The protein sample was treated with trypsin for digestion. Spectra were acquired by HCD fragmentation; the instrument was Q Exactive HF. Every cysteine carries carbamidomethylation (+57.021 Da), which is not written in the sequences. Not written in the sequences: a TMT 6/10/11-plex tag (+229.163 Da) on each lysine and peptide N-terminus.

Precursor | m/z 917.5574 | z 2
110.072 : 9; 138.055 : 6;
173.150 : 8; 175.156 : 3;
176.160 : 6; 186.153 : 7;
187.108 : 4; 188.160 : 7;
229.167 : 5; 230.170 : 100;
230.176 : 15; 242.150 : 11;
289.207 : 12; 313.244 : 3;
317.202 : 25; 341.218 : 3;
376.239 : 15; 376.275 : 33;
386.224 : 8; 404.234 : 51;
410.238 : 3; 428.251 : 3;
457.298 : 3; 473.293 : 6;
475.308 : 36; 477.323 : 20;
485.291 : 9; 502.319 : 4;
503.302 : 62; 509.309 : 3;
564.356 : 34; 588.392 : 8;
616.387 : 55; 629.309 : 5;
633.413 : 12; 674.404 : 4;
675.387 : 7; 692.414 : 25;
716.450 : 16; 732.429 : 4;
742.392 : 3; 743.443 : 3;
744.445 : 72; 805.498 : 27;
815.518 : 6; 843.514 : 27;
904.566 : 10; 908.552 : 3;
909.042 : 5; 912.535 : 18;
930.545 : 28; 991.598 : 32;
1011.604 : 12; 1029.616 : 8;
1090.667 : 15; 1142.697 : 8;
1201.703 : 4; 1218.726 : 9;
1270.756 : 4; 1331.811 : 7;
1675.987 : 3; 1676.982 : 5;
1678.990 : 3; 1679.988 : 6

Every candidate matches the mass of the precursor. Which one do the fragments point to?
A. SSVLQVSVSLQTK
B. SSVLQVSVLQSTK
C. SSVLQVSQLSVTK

Final answer: B, SSVLQVSVLQSTK.

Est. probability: 0.99
Peak assignments: 187.11 int(SV), 230.17 whole tag, 242.15 int(LQ), 289.21 a1, 317.20 b1, 341.22 int(VLQ), 376.24 a2, 376.28 y1, 386.22 b2-H2O, 404.23 b2, 428.25 int(SVLQ), 475.31 a3, 477.32 y2, 485.29 b3-H2O, 503.30 b3, 564.36 y3, 588.39 a4, 616.39 b4, 674.40 y4-H2O, 675.39 y4-NH3, 692.41 y4, 716.45 a5, 744.45 b5, 805.50 y5, 815.52 a6, 843.51 b6, 904.57 y6, 908.55 parent-H2O^2, 909.04 parent-NH3^2, 912.54 b7-H2O, 930.55 b7, 991.60 y7, 1011.60 b8-H2O, 1029.62 b8, 1090.67 y8, 1142.70 b9, 1201.70 y9-NH3, 1218.73 y9, 1270.76 b10, 1331.81 y10